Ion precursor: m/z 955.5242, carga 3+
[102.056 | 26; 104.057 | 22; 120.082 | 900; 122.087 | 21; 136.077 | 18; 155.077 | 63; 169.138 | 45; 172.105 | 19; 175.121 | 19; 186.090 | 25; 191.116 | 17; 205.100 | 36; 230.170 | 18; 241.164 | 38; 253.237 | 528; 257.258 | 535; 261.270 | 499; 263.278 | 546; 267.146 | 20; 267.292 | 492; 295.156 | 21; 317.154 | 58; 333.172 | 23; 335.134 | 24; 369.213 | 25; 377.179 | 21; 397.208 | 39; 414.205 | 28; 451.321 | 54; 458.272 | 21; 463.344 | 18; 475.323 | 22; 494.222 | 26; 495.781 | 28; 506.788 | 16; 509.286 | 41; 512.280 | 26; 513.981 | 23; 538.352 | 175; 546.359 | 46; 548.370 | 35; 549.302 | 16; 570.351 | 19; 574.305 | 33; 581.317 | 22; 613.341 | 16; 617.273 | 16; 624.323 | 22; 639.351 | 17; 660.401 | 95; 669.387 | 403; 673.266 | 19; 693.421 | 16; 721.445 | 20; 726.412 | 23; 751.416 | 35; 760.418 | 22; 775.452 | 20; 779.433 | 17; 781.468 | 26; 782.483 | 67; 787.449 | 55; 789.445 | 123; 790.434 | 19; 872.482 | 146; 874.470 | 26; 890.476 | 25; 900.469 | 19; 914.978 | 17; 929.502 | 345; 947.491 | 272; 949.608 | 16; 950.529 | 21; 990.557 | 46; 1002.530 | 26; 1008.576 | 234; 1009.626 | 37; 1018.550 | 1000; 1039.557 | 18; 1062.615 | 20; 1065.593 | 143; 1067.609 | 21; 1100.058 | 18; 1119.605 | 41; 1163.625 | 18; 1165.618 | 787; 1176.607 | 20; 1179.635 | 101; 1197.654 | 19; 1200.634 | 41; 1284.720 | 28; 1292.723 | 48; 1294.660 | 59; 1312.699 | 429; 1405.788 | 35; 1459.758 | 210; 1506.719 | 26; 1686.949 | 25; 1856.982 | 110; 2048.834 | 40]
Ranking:
1. (+304.21)-AVANETGAFFFLINGPEIMSK(+304.21) (99%)
Modified residues: a TMTpro tag on the N-terminus and a TMTpro tag on K21
Elemental formula: C120[13C]14H208N26[15N]4O36S
Calculated monoisotopic mass: 2863.5439 Da
Precursor mass error: +2.4 ppm
Intensity explained: 56%
Cleavages seen: 16 of 20
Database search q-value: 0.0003
Precursor neutral mass: 2863.551 Da
Stretches of unproven order: A1-V2, T6-A8, P16-E17
Peak assignments:
ion	m/z
immonium E	102.056
immonium F	120.082
internal GPEI	397.208
y1	451.321
b2	475.323
y6-H2O++	495.781
y2	538.352
b3	546.359
y8-H2O++	581.317
b4	660.401
y3	669.387
y4	782.483
b5	789.445
b6-H2O	872.482
b7-H2O	929.502
y14-H2O++	950.529
y6-H2O	990.557
y6	1008.576
b8	1018.550
y7	1065.593
b9	1165.618
y8	1179.635
y9	1292.723
b10-H2O	1294.660
b10	1312.699
y10	1405.788
b11	1459.758
b15	1856.982

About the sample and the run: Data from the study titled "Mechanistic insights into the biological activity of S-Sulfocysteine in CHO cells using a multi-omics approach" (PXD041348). Taxon: Cricetulus griseus. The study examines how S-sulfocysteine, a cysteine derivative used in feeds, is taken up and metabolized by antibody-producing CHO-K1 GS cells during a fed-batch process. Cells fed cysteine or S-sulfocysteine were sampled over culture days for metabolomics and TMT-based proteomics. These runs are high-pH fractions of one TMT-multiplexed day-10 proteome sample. Conditions of this sample: run type: fraction series; strain: CHO-K1 GS; material: cells; extract: tryptic peptides, high pH reversed-phase fraction; fraction: fraction 2. Cleaved with trypsin. MS used: timsTOF Pro.